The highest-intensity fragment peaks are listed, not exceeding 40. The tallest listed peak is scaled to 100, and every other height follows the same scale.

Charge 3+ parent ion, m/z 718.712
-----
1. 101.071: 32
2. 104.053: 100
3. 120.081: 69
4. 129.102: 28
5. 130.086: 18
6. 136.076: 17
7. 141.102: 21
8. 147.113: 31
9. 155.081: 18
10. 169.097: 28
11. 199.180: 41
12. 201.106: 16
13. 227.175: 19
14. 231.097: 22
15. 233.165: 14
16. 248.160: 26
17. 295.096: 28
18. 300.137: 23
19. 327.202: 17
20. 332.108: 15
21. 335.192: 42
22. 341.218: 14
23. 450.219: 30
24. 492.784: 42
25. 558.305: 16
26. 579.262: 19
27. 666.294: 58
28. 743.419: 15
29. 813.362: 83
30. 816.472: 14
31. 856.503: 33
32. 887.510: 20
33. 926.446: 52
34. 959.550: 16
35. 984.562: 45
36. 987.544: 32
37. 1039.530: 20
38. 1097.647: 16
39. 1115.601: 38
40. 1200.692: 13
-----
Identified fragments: y1 147.113; y2 248.160; y3 335.192; y4 450.219; y5 579.262; y6 666.294; y7 813.362; y8 926.446; y9 1039.530; b3 300.137; b9 987.544; b10 1115.601; b10^2 558.305; y1-H2O 129.102; y1-NH3 130.086; a2 201.106; a9 959.550; internal PA-CO 141.102; internal PA 169.097; internal IL-CO 199.180; internal IL 227.175; internal SED 332.108; Imm-Q 101.071; Imm-M 104.053; Imm-F 120.081
Leading candidate: MPAFLRSALQILFSEDSTK
ID confidence: near certain, 99%
Intensity explained: 73%; Observed mass: 2153.114 Da; Residues the ladder does not order: M1-A3, F4-L9

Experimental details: The sample comes from Homo sapiens. The study develops a proteomic method to map SUMO2 modification sites on a proteome-wide scale. Human cells expressing 6His-tagged SUMO2 with a T90K mutation were used; SUMO2-conjugated proteins were purified and digested, and diGly-lysine remnant peptides were immunoprecipitated and analysed by LC-MS/MS, with heat shock among the conditions. The sample: material: cells; method: Q Exactive LC-MS/MS. Fragmented by HCD.